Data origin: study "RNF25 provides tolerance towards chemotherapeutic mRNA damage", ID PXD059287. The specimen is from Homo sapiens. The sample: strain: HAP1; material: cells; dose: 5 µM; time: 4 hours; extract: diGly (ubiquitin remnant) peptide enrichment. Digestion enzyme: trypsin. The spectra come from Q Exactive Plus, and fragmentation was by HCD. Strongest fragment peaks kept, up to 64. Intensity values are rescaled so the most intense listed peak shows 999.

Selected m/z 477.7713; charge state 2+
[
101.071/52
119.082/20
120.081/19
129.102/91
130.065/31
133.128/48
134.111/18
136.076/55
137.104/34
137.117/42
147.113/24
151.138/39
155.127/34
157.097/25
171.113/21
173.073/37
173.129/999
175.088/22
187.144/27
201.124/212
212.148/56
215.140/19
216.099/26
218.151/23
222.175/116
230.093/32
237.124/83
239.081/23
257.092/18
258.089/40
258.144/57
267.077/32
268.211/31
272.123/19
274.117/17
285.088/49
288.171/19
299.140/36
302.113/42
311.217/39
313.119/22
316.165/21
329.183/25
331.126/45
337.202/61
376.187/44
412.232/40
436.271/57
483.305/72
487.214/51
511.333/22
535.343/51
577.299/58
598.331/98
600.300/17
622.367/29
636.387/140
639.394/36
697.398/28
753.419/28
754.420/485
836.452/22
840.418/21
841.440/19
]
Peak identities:
* 101.07 = imm Q
* 129.10 = internal GV-CO
* 137.12 = y1-H2O
* 155.13 = y1
* 157.10 = internal GV
* 171.11 = internal LG
* 173.13 = a2
* 201.12 = b2
* 216.10 = internal SQ
* 258.14 = b3
* 268.21 = y2
* 272.12 = internal GVD
* 329.18 = internal SQI
* 331.13 = internal DSQ
* 483.31 = y4
* 598.33 = y5
* 697.40 = y6
* 754.42 = y7
Best match: SLGVDSQIK(+8)
Assignment confidence: near certain
PTMs: a heavy SILAC label on K9
Elemental formula: C34[13C]6H71N9[15N]2O15
Theoretical neutral mass: 953.5273 Da
Bond coverage: 6 of 8
Species: Homo sapiens
Precursor neutral mass: 953.528 Da